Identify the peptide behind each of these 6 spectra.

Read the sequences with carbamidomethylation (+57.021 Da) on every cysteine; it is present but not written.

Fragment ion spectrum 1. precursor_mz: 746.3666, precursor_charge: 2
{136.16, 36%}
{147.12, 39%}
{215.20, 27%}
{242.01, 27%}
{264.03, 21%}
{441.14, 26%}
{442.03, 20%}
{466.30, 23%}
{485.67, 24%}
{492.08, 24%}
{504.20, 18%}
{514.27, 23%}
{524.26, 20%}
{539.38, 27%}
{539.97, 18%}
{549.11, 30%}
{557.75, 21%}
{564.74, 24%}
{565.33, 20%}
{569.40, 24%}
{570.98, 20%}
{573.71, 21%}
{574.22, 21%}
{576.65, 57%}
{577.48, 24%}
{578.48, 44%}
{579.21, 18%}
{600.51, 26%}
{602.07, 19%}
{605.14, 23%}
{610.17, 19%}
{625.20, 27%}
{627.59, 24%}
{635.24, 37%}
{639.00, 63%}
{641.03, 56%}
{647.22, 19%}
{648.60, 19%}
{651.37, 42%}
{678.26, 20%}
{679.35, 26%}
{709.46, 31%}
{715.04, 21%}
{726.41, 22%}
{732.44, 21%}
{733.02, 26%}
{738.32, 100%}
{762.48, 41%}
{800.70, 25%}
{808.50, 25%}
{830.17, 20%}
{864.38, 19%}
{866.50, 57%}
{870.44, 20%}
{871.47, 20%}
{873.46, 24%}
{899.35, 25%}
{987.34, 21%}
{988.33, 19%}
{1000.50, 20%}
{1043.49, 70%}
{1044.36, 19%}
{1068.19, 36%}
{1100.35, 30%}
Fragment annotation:
y1+ +K	147.12
y7+	647.22
y8+ +D	762.48
y9+ +H	899.35
y11+ +GS	1043.49
y12++ +A	557.75
b2+ +LT	215.20
b10+	987.34
a6+	565.33
precursor-NH3++	738.32
immonium Y	136.16
Assignment: LTYAGSHDAAGMAVK [almost certain]
Monoisotopic mass: 1490.7188 Da
Backbone bonds with an ion: 8 of 14
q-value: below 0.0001
Neutral mass: 1490.719 Da
Residues the ladder does not order: L1-T2, G5-S6, G11-V14

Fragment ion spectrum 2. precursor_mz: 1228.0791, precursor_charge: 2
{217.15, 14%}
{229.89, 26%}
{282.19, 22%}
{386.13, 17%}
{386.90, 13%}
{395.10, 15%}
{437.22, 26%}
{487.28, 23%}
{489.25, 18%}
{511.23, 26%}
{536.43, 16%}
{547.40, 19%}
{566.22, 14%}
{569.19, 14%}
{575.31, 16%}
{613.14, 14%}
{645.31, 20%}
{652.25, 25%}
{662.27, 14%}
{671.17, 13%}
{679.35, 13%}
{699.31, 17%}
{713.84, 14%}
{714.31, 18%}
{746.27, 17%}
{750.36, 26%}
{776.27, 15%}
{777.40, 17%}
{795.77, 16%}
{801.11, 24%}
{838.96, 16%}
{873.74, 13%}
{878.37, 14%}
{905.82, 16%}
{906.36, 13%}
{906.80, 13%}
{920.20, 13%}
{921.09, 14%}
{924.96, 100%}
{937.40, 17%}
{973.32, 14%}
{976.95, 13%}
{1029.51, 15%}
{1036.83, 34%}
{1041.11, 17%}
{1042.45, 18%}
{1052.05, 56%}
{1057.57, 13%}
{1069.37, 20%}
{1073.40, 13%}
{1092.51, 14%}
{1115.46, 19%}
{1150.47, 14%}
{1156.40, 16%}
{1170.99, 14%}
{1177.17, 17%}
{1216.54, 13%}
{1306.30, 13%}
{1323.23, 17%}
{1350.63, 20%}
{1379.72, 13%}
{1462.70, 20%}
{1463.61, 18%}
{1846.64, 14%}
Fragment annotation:
y3+ +FDR	437.22
y11+	1156.40
b4+	487.28
b6+ +LN	714.31
y10+ or b9+	1042.45
Assignment: TQEQLNNTIGSLNTSGAM(+15.99)AAFDR [highly likely]
Monoisotopic mass: 2454.1445 Da
Backbone bonds with an ion: 4 of 22
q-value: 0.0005
Neutral mass: 2454.144 Da
Residues the ladder does not order: T1-Q4, L5-N6, N7-L12, N13-A20, F21-R23

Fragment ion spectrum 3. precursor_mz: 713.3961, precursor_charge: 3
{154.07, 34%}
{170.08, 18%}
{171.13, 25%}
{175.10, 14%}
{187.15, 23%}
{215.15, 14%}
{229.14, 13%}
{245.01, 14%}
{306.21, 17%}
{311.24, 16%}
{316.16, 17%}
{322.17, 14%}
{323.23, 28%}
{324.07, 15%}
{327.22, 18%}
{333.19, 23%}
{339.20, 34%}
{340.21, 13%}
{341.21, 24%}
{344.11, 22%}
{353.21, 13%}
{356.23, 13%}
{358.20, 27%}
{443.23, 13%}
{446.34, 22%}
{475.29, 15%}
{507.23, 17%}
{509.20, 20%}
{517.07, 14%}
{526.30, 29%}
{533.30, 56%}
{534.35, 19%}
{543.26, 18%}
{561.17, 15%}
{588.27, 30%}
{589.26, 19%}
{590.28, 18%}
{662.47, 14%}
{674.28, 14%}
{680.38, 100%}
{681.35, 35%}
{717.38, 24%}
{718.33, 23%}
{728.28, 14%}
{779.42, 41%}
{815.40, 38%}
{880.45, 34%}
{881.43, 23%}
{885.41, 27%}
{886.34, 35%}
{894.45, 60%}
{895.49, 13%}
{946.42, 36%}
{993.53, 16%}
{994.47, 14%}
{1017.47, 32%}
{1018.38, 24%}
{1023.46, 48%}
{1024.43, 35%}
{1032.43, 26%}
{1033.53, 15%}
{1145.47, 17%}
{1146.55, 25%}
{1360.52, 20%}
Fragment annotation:
y4+	475.29
y5+ +L	588.27
y6+ +E	717.38
y7+ +Y	880.45
y8+ +L	993.53
b8+	885.41
b8++	443.23
b9+ +F	1032.43
b9++	517.07
b10+ +L	1145.47
y3-H2O+	356.23
y7+ M+1	881.43
b9+ M+1	1033.53
Assignment: KADLQTVEFLLYELTNLK [highly likely]
Monoisotopic mass: 2137.1671 Da
Backbone bonds with an ion: 7 of 17
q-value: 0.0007
Neutral mass: 2137.166 Da
Residues the ladder does not order: K1-E8, T15-K18

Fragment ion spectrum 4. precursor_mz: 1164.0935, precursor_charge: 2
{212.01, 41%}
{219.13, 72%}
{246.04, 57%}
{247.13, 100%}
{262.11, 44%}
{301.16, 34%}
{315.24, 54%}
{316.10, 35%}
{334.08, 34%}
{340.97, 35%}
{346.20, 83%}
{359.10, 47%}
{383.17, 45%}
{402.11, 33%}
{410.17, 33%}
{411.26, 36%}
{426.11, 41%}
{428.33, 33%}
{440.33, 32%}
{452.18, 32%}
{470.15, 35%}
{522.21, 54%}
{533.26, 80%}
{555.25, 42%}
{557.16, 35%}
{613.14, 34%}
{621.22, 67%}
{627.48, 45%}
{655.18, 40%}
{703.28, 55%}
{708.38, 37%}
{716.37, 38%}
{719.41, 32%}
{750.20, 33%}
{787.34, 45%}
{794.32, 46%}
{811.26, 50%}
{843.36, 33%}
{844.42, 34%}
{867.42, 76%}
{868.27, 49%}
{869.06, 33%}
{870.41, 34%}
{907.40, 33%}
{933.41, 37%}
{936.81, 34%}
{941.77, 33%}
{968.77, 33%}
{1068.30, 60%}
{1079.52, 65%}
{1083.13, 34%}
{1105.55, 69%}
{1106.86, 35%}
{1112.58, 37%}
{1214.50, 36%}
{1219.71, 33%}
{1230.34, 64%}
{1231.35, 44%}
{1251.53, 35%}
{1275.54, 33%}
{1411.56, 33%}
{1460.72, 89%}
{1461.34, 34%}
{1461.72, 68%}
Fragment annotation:
y2+ +DK	262.11
y5+ +AVT	533.26
y7+ +GI	703.28
y14+	1460.72
b2+ +VF	247.13
b3+ +V	346.20
b7+	867.42
a2+	219.13
b7+ M+1	868.27
Assignment: VFVYDKDPGLDDFLGIAVTDK [highly likely]
Monoisotopic mass: 2326.1733 Da
Backbone bonds with an ion: 6 of 20
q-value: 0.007
Neutral mass: 2326.172 Da
Residues the ladder does not order: V1-F2, Y4-D7, P8-L14, G15-I16, A17-T19, D20-K21

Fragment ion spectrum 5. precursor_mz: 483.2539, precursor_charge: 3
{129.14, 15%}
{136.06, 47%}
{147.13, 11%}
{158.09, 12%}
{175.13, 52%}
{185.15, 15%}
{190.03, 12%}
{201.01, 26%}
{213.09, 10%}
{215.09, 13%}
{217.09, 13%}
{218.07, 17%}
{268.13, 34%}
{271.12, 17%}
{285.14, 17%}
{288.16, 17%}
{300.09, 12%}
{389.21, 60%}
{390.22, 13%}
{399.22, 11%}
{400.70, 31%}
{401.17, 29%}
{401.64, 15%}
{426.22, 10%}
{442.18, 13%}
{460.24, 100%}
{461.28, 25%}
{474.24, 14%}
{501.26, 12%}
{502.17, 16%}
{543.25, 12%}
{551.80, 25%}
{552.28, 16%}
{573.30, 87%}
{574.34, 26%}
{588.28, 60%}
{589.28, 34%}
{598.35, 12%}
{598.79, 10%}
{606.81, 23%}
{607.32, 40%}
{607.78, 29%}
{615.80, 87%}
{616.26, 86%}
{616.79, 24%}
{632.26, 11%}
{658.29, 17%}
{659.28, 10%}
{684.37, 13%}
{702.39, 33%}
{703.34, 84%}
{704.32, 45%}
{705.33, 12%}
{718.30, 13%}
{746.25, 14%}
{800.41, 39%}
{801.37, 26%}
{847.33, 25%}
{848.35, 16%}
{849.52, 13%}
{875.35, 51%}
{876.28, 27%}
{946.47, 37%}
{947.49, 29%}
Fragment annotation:
y1+ +R	175.13
y2+ +L	288.16
y3+ +T	389.21
y4+ +A	460.24
y5+ +L	573.30
y6+ +E	702.39
y8+ +PF	946.47
y9++ +R	551.80
y10++ +Q	615.80
b2+ +GC	218.07
b4+ +QR	502.17
b5++ +P	300.09
b6+ +F	746.25
b7+ +E	875.35
y1-NH3+	158.09
y2-NH3+	271.12
y6-H2O+	684.37
a2+	190.03
y8++ or a4+	474.24
y3+ M+1	390.22
y4+ M+1	461.28
y5+ M+1	574.34
b7+ M+1	876.28
y8+ M+1	947.49
Assignment: GCQRPFELATLR [almost certain]
Monoisotopic mass: 1446.7402 Da
Backbone bonds with an ion: 10 of 11
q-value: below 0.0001
Neutral mass: 1446.740 Da
Residues the ladder does not order: G1-C2

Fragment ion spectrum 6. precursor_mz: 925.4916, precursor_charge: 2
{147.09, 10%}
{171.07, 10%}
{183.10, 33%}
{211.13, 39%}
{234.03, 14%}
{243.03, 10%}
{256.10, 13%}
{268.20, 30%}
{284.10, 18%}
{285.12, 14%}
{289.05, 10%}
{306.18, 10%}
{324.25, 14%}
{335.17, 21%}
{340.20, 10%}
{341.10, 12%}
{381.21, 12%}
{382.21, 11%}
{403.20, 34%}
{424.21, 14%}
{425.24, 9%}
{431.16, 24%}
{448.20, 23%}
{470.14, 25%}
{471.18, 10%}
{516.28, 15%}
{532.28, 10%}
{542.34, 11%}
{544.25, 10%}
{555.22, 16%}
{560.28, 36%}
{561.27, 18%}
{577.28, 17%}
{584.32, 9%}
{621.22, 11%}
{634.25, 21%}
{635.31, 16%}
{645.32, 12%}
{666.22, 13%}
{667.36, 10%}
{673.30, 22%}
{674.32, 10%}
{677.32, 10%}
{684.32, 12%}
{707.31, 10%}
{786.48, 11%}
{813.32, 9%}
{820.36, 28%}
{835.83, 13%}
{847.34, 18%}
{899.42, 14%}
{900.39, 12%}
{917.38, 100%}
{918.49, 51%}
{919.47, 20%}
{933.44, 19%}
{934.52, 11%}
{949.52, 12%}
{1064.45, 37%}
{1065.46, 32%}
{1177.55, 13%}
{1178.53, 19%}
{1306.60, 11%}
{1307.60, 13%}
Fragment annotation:
y1+ +K	147.09
y2+ +S	234.03
y3+ +T	335.17
y4+ +L	448.20
y5+ +E	577.28
y6+ +G	634.25
y7+ +W	820.36
y8+ +P	917.38
y9+ +F	1064.45
y10+ +I	1177.55
y11+ +E	1306.60
b2+ +LP	211.13
b3+ +L	324.25
b4+ +G	381.21
b5+ +Y	544.25
b6+ +E	673.30
b7+ +I	786.48
b8+ +F	933.44
y4-NH3+	431.16
y5-NH3+	560.28
y8-H2O+	899.42
b3-H2O+	306.18
a2+	183.10
a5+	516.28
a6+	645.32
y5-NH3+ M+1	561.27
b6+ M+1	674.32
y8+ M+1	918.49
b8+ M+1	934.52
Assignment: LPLGYEIFPWGELTSK [almost certain]
Monoisotopic mass: 1848.9662 Da
Backbone bonds with an ion: 14 of 15
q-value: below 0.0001
Neutral mass: 1848.969 Da
Residues the ladder does not order: L1-P2

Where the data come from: Organism(s): Trichodesmium erythraeum IMS101. Conditions of this sample: strain: IMS101. Cleaved with trypsin. The mass spectrometer was Orbitrap Fusion. Expect fragment mass errors of up to 0.5 m/z.